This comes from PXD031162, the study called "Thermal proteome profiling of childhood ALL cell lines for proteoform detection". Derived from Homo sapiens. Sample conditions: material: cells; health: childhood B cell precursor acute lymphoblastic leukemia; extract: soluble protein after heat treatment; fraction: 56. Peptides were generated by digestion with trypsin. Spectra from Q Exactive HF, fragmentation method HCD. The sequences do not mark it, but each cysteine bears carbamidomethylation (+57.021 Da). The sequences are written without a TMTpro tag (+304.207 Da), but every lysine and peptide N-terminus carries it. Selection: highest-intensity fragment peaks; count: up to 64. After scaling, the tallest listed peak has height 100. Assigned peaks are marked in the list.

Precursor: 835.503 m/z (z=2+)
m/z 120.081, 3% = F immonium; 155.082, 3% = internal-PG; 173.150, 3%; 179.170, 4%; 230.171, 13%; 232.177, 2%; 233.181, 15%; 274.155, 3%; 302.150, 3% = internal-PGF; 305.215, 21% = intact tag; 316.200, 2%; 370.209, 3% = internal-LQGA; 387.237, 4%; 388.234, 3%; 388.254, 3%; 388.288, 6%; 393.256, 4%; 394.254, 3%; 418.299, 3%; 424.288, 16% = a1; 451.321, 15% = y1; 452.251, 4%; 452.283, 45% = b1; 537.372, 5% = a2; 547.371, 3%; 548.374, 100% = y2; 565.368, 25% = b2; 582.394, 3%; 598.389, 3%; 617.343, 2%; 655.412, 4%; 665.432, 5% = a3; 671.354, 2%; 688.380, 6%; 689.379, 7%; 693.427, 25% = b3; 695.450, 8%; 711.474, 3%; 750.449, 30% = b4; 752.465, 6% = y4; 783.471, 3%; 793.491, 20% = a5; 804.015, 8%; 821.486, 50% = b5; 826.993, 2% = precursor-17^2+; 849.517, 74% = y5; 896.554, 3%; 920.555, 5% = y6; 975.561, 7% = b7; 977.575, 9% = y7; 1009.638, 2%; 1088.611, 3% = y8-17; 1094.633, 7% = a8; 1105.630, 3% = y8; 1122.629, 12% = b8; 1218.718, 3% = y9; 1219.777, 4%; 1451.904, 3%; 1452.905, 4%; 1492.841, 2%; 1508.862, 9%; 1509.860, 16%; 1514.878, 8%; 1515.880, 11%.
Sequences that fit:
1. FLQGAPGFPK	almost certain, 99%
PTMs: only the fixed ones
Formula: C68[13C]14H126N14[15N]4O18
Calculated mass: 1668.9849 Da
Bond coverage: 9 of 9
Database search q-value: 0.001
Peptide ends: one end was not made by the enzyme